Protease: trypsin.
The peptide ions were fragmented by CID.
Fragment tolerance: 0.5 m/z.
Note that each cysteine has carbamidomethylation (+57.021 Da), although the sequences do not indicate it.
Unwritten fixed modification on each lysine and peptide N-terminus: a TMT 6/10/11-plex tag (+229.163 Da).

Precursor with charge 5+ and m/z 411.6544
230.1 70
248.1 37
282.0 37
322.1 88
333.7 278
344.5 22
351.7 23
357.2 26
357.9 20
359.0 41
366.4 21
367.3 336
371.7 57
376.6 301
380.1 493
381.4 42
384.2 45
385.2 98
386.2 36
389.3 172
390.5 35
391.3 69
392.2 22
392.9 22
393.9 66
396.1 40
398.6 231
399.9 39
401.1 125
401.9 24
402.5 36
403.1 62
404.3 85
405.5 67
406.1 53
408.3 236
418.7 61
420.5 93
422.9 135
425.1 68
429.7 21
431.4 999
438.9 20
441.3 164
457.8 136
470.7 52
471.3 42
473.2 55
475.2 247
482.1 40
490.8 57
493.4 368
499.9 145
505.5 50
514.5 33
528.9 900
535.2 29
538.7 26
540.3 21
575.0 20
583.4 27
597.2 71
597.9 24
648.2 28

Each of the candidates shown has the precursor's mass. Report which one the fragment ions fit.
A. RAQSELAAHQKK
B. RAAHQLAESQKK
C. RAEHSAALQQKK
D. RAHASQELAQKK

Candidate A: RAQSELAAHQKK. Matches among the b and y ions: 18 for A, 10 for B, 9 for C and 10 for D.

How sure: high
Assigned peaks: 367.3 = y2^2+, 431.4 = y3^2+, 499.9 = y4^2+, 401.1 = b5^2+, 457.8 = b6^2+, 493.4 = b7^2+, 528.9 = b8^2+, 398.6 = b9^3+, 408.3 = parent-H2O^5+